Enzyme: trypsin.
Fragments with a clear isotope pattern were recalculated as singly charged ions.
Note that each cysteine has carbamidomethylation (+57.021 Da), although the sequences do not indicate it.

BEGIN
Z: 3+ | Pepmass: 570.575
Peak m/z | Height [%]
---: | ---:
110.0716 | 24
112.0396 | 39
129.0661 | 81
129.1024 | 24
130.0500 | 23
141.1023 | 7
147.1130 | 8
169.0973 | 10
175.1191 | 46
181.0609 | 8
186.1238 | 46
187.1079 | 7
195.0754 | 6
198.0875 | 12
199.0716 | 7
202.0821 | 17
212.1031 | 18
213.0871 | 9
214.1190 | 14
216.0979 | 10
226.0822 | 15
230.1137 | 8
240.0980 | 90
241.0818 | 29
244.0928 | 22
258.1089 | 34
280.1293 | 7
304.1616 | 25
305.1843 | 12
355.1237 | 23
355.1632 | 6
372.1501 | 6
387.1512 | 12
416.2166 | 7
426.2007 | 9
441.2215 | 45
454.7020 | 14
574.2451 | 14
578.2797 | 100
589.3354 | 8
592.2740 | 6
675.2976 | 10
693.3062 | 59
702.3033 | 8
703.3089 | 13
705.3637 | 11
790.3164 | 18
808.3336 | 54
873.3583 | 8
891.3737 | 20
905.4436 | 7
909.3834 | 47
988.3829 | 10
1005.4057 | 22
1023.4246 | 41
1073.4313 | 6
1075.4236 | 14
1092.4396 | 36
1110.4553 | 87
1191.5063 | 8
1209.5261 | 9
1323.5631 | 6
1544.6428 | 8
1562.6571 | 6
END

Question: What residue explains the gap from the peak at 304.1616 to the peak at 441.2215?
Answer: Observed 137.0599, residue mass 137.0589, matched to histidine (H).

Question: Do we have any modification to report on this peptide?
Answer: Yes, it bears acetylation on the N-terminus.

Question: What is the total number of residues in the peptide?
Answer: 14 residues long.

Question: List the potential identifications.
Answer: {"[Acetyl]-SEENVSNTNDHHER": "high, 99%"}

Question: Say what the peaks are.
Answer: 175.1191: y1, 304.1616: y2, 441.2215: y3, 578.2797: y4, 693.3062: y5, 454.7020: y7++, 130.0500: b1, 675.2976: y5-H2O, 790.3164: y6-NH3, 891.3737: y7-NH3, 1005.4057: y8-NH3, 1092.4396: y9-NH3, 1191.5063: y10-NH3, 1562.6571: y13-H2O, 241.0818: b2-H2O, 110.0716: imm H